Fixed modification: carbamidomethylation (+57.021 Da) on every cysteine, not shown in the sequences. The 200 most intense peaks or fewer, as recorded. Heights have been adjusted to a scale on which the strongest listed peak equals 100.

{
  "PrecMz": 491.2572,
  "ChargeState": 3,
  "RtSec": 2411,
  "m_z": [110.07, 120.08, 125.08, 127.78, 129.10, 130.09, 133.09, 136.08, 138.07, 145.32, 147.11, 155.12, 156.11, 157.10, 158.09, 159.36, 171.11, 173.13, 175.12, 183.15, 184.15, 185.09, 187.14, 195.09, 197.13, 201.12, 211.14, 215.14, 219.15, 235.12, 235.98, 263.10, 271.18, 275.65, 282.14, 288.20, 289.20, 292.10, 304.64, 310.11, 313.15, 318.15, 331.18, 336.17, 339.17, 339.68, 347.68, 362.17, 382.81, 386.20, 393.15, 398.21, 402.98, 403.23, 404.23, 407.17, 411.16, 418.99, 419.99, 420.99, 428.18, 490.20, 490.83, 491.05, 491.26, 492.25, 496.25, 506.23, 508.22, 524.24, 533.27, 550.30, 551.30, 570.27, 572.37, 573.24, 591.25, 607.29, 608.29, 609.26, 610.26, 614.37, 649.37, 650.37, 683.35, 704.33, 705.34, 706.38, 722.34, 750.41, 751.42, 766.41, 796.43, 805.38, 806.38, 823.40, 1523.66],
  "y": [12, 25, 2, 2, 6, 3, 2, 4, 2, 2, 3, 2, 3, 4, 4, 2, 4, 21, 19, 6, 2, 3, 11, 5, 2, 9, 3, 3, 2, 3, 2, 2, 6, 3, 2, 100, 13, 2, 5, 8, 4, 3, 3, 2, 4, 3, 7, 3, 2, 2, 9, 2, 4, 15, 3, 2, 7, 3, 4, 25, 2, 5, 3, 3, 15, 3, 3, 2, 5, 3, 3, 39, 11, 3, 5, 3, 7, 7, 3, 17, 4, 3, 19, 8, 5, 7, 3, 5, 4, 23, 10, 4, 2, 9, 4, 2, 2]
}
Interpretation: TPHGDTITVFDLR (very high, 99%)
Mods: none
Molecular formula: C65H102N18O21
Calculated mass: 1470.7467 Da
Intensity explained: 70%
Bonds covered: 9 of 12
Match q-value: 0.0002
Peak assignments: [(110.07, "imm(H)"), (120.08, "imm(F)"), (158.09, "y1-NH3"), (171.11, "a2"), (173.13, "internal-TV-CO"), (175.12, "y1"), (187.14, "internal-TI-CO"), (195.09, "internal-HG"), (197.13, "internal-TI-H2O"), (201.12, "internal-TV"), (215.14, "internal-TI"), (235.12, "internal-PH"), (263.10, "internal-FD"), (271.18, "y2-NH3"), (275.65, "y4(2+)"), (288.20, "y2"), (289.20, "y2+i"), (310.11, "internal-HGD"), (318.15, "b3-H2O"), (336.17, "b3"), (386.20, "y3-NH3"), (403.23, "y3"), (404.23, "y3+i"), (411.16, "internal-HGDT"), (491.26, "precursor(3+)"), (508.22, "b5"), (533.27, "y4-NH3"), (550.30, "y4"), (551.30, "y4+i"), (591.25, "b6-H2O"), (609.26, "b6"), (610.26, "b6+i"), (649.37, "y5"), (650.37, "y5+i"), (704.33, "b7-H2O"), (705.34, "b7-H2O+i"), (722.34, "b7"), (750.41, "y6"), (751.42, "y6+i"), (805.38, "b8-H2O"), (806.38, "b8-H2O+i"), (823.40, "b8")]

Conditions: Enzyme used for proteolysis: trypsin. MS2 spectra: HCD, acquired on Q Exactive.